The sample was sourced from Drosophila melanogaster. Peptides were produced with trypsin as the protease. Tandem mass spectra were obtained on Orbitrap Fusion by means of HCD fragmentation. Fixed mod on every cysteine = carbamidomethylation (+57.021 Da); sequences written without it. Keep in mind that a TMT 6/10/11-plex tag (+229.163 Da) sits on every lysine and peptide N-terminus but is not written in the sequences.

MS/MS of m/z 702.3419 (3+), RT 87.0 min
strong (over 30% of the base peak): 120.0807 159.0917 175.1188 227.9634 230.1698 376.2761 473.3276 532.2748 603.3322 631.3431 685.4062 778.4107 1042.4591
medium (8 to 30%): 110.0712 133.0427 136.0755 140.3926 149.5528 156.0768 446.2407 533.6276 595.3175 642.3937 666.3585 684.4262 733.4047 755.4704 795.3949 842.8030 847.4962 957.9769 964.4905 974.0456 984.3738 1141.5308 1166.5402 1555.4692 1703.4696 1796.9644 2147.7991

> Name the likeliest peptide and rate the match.
NMGVFWVSCEAGSYIR
Estimated confidence: 0.99

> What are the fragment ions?
159.0917 imm W, 778.4107 b5, 230.1698 whole tag, 1042.4591 y9, 631.3431 b4, 175.1188 y1, 120.0807 imm F, 532.2748 b3, 595.3175 y5, 964.4905 b6, 666.3585 y6, 136.0755 imm Y, 1141.5308 y10, 133.0427 imm C(cam), 795.3949 y7